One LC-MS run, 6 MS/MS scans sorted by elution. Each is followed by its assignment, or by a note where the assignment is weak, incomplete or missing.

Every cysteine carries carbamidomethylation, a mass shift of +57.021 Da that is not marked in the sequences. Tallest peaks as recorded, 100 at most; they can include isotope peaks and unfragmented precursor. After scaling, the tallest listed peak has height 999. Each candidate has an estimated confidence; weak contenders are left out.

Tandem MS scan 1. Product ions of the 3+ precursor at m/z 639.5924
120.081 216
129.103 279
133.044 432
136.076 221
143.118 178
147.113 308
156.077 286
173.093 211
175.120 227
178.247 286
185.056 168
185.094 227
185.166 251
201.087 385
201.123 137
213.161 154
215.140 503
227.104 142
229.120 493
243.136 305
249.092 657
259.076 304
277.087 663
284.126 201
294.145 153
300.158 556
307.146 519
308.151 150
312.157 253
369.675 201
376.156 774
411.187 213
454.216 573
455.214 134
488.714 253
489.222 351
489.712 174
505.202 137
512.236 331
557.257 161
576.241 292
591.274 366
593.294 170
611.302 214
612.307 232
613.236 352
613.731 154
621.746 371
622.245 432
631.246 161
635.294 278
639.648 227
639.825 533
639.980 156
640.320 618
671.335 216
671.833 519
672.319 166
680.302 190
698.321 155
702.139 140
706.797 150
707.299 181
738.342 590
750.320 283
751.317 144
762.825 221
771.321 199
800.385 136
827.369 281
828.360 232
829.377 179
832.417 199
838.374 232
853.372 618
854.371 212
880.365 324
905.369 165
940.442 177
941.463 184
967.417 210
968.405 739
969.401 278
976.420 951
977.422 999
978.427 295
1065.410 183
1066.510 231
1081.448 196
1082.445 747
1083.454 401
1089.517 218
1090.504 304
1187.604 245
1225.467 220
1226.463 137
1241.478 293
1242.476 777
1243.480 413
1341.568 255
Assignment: M[Oxidation]EVEAVCNN[Deamidated]DFHFCK (70%) or M[Oxidation]EVEAVCN[Deamidated]NDFHFCK (25%)
The fragments leave the site open.
Protein match: Vitellogenin-6 (vit-6, P18948)
Fragment matches (first sequence):
120.081 imm. F
129.103 y1-H2O
133.044 imm. C(cam)
147.113 y1
249.092 a2
259.076 b2-H2O
277.087 b2
300.158 int VEA
307.146 y2
308.151 y2 13C
312.157 b3-CH4SO
369.675 y5^2
376.156 b3
454.216 y3
505.202 b4
512.236 b5-CH4SO
576.241 b5
591.274 y4
613.236 y9-NH3^2
621.746 y9^2
622.245 y9^2 13C
706.797 y11^2
707.299 y11^2 13C
738.342 y5
771.321 y12^2
853.372 y6
854.371 y6 13C
968.405 y7
969.401 y7 13C
1065.410 y8-NH3
1082.445 y8
1083.454 y8 13C
1225.467 y9-NH3
1226.463 y9-NH3 13C
1242.476 y9
1243.480 y9 13C
1341.568 y10

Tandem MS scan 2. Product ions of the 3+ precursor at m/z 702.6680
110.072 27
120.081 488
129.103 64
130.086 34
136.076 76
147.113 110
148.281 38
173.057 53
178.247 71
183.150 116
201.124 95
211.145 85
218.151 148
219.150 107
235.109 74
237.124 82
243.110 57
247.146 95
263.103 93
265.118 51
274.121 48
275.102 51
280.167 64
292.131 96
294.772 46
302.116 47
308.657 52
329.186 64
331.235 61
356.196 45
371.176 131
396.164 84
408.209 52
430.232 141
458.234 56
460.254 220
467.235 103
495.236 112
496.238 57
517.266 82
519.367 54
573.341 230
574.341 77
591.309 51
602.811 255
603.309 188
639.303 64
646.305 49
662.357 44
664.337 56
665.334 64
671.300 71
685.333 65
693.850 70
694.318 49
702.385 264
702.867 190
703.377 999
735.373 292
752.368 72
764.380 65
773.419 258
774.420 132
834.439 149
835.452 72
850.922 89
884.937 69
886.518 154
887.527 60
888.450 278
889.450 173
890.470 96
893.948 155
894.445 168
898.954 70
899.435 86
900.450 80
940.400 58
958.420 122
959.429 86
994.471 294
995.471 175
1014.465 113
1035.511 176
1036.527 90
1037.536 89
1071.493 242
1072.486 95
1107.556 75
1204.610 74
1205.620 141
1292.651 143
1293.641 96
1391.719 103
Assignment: N[Deamidated]GFSGGGHVSGLFDAEINQAK (95%)
Matched intensity: 39%
Protein match: Intermediate filament protein ifc-2 (ifc-2, Q21067)
Fragment matches:
110.072 imm. H
120.081 imm. F
129.103 y1-H2O
130.086 y1-NH3
147.113 y1
173.057 b2
201.124 y2-NH3
218.151 y2
235.109 int FS
243.110 int NQ
263.103 int FD
292.131 a3
302.116 b3-H2O
329.186 y3-NH3
356.196 int INQ
460.254 y4
573.341 y5
574.341 y5 13C
773.419 y7
774.420 y7 13C
884.937 y18-H2O^2
888.450 y8
889.450 y8 13C
893.948 y18^2
894.445 y18^2 13C
940.400 b11-H2O
958.420 b11
959.429 b11 13C
1035.511 y9
1071.493 b12
1205.620 y11
1292.651 y12
1391.719 y13

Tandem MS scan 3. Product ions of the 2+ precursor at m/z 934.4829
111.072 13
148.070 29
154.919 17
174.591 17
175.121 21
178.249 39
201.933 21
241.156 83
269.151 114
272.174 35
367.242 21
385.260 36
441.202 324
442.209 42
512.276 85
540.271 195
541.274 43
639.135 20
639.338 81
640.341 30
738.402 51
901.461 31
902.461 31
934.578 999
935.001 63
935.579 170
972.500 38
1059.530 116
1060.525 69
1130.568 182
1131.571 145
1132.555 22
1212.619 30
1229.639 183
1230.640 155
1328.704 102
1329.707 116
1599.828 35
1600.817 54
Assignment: [Delta:H(2)C(2)]-IEGDVVVASAYSHELPR (85%)
Matched intensity: 53%
Protein match: Large ribosomal subunit protein uL18 (rpl-5, P49405)
Fragment matches:
175.121 y1
241.156 a2
269.151 b2
272.174 y2
385.260 y3
441.202 b4
442.209 b4 13C
512.276 a5
540.271 b5
541.274 b5 13C
639.338 b6
640.341 b6 13C
738.402 b7
901.461 y7
902.461 y7 13C
972.500 y8
1059.530 y9
1060.525 y9 13C
1212.619 y11-NH3
1229.639 y11
1230.640 y11 13C
1328.704 y12
1329.707 y12 13C
1599.828 y15

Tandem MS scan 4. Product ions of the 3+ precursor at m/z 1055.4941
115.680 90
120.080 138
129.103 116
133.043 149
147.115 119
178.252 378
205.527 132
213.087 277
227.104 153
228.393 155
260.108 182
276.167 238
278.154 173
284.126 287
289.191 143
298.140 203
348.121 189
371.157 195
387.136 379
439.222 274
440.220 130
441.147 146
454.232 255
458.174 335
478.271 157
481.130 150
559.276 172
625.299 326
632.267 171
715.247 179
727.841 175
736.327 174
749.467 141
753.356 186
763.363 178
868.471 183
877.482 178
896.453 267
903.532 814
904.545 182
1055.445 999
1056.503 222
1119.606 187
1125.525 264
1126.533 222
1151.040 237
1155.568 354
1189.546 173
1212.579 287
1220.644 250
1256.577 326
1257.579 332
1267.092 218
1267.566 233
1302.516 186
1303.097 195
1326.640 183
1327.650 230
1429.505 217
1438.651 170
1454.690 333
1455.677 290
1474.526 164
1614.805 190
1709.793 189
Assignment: VGLNFLDHCVGNQPDLQMDSAVQWYEK as its M+1 isotope (90%)
Matched intensity: 35%
Protein match: 4-hydroxyphenylpyruvate dioxygenase (hpd-1, Q22633)
Fragment matches:
120.080 imm. F
129.103 a2
133.043 imm. C(cam)
147.115 y1
439.222 y3
454.232 int QPDL
625.299 y4
727.841 b13^2
736.327 y5-NH3
753.356 y5
868.471 a8
896.453 b8
1125.525 y9
1126.533 y9 13C
1155.568 b10
1212.579 b11
1256.577 y10
1257.579 y10 13C
1326.640 b12
1327.650 b12 13C
1438.651 y24-H2O^2
1454.690 b13
1709.793 y14

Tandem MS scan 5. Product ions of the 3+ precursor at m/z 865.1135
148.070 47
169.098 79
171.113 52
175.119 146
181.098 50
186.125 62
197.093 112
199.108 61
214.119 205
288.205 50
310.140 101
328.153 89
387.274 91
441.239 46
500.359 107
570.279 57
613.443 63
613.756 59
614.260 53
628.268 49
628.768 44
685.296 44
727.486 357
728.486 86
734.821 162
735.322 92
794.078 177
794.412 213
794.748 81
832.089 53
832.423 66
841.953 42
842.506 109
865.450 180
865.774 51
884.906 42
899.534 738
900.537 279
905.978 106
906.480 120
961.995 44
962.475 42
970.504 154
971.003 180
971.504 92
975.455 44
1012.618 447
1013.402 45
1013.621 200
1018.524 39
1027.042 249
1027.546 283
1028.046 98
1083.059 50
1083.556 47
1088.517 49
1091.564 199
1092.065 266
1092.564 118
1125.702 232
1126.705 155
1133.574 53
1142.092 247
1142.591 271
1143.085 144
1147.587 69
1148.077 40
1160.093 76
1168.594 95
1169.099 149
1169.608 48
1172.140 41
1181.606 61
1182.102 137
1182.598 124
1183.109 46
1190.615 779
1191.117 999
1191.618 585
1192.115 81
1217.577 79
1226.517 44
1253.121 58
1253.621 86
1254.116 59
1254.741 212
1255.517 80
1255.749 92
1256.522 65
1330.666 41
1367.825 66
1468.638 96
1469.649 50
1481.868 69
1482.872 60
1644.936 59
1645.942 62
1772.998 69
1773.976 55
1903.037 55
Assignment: VNPTELEQYNIEILGDNLIVIR and a potassium ion in place of a proton (+37.956 Da), position not fixed by the fragments (90%)
Fragment matches:
171.113 int LG
175.119 y1
181.098 int PT-H2O
186.125 a2
197.093 b2-NH3
199.108 int PT
214.119 b2
288.205 y2
310.140 int PTE-H2O
328.153 int PTE
387.274 y3
441.239 int PTEL
500.359 y4
613.443 y5
727.486 y6
728.486 y6 13C
794.078 y20^3
794.412 y20^3 13C
794.748 y20^3 13C2
832.089 y21^3
832.423 y21^3 13C
842.506 y7
899.534 y8
900.537 y8 13C
970.504 y16^2
971.003 y16^2 13C
971.504 y16^2 13C2
1012.618 y9
1013.621 y9 13C
1018.524 y17-NH3^2
1027.042 y17^2
1027.546 y17^2 13C
1028.046 y17^2 13C2
1083.059 y18-NH3^2
1083.556 y18-NH3^2 13C
1091.564 y18^2
1092.065 y18^2 13C
1092.564 y18^2 13C2
1125.702 y10
1126.705 y10 13C
1133.574 y19-NH3^2
1142.092 y19^2
1142.591 y19^2 13C
1143.085 y19^2 13C2
1181.606 y20-H2O^2
1182.102 y20-NH3^2
1182.598 y20-NH3^2 13C
1183.109 y20-NH3^2 13C2
1190.615 y20^2
1191.117 y20^2 13C
1191.618 y20^2 13C2
1192.115 y20^2 13C3
1226.517 b10
1254.741 y11
1255.749 y11 13C
1367.825 y12
1468.638 b12
1469.649 b12 13C
1481.868 y13
1482.872 y13 13C
1644.936 y14
1645.942 y14 13C
1772.998 y15

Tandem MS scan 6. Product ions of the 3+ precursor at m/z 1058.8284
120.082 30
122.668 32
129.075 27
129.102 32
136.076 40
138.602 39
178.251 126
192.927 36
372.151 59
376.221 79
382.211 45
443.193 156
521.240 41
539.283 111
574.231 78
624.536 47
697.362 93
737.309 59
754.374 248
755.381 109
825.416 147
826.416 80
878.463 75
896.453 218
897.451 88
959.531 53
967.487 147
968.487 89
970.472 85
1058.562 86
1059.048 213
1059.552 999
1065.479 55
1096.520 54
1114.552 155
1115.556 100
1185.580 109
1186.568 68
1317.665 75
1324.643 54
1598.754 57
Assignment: NEQAMYGPFFGSLGVTSAMAFAAAGSAYGTAK as its M+1 isotope (90%)
Matched intensity: 51%
Protein match: V-type proton ATPase 16 kDa proteolipid subunit c 1 (vha-1, Q21898)
Fragment matches:
120.082 imm. F
129.102 y1-H2O
136.076 imm. Y
372.151 b3
376.221 y4
443.193 b4
539.283 y5
574.231 b5
697.362 y7
737.309 b6
754.374 y8
755.381 y8 13C
825.416 y9
826.416 y9 13C
896.453 y10
897.451 y10 13C
967.487 y11
968.487 y11 13C
1114.552 y12
1115.556 y12 13C
1185.580 y13
1598.754 b15

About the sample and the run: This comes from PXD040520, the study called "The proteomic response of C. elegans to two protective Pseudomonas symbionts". Organism(s): Caenorhabditis elegans. The sample: material: whole body; genotype: wild type; treatment: Pseudomonas lurida MYb11; time: 12 h post L4 (young adult); medium: peptone-free medium plates. The peptides come from proteins digested with trypsin. Mass spectrometer Orbitrap Fusion Lumos, fragmentation HCD.